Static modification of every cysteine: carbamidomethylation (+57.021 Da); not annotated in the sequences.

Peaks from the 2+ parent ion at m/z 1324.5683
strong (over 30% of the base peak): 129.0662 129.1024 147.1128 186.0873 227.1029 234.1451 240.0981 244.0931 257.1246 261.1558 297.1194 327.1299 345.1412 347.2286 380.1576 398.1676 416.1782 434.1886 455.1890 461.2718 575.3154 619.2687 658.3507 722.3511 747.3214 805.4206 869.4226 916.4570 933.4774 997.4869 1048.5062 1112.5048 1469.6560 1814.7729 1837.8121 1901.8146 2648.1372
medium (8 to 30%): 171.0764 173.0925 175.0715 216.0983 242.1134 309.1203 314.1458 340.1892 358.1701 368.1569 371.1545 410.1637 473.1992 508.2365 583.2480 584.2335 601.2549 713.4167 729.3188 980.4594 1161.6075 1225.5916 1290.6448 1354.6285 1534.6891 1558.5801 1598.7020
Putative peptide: SSSTAGQQSSEEDELDQFM(+15.99)NNLSK (confidence 99%)
Precursor error: +1.1 ppm | Intensity explained: 70% | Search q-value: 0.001 | Organism: Spodoptera frugiperda | Observed mass: 2647.122 Da | Order not fixed by the main ion series: S3-A5, G6-Q7, S10-E11
Assigned peaks:
ion	m/z
int. AG	129.0662
y1-H2O	129.1024
y1	147.1128
int. TA	173.0925
b2	175.0715
int. GQ	186.0873
int. QS	216.0983
y2	234.1451
b3-H2O	244.0931
int. QQ	257.1246
int. GQQ	314.1458
b4-H2O	345.1412
y3	347.2286
int. TAGQ	358.1701
b5-H2O	416.1782
b5	434.1886
y4	461.2718
b6-H2O	473.1992
y5	575.3154
b7-H2O	601.2549
b7	619.2687
y6-CH4SO	658.3507
y6	722.3511
b8-H2O	729.3188
b8	747.3214
y7-CH4SO	805.4206
y7	869.4226
y8-CH4SO	933.4774
y8-NH3	980.4594
y8	997.4869
y9-CH4SO	1048.5062
y9	1112.5048
y10	1225.5916
y11	1354.6285
y12	1469.6560
y13	1598.7020
y15	1814.7729
y16-CH4SO	1837.8121
y16	1901.8146
precursor	2648.1372

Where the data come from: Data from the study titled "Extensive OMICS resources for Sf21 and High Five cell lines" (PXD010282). Organisms in this study: Spodoptera frugiperda and Trichoplusia ni. Enzymatic digestion was performed using trypsin. Peaks come from MaxQuant's processed lists, in which most multiply charged fragments are given as 1+.